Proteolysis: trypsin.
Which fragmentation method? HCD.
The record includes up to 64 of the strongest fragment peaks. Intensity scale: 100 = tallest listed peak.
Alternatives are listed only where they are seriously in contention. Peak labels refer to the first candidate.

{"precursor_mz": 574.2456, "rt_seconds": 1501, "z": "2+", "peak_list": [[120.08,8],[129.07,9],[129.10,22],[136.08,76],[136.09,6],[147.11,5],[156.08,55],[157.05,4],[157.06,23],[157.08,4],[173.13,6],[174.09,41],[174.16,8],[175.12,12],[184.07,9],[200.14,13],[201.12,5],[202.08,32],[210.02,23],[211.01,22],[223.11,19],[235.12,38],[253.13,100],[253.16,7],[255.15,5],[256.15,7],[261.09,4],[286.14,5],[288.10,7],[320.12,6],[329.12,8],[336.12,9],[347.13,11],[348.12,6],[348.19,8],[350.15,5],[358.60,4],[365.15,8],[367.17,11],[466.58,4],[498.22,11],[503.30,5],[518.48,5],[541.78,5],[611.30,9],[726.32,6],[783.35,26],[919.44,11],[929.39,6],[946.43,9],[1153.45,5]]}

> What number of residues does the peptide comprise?
Residues: 10.

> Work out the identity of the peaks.
156.08 y1, 253.13 y2, 367.17 y3, 498.22 y4, 611.30 y5, 726.32 y6, 783.35 y7, 202.08 b2, 365.15 b3, 235.12 y2-H2O, 929.39 y8-NH3, 184.07 b2-H2O, 347.13 b3-H2O, 348.12 b3-NH3, 174.09 a2, 286.14 internal GDL, 336.12 internal YGD, 136.08 imm(Y)

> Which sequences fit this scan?
NSYGDLMNPH - 99%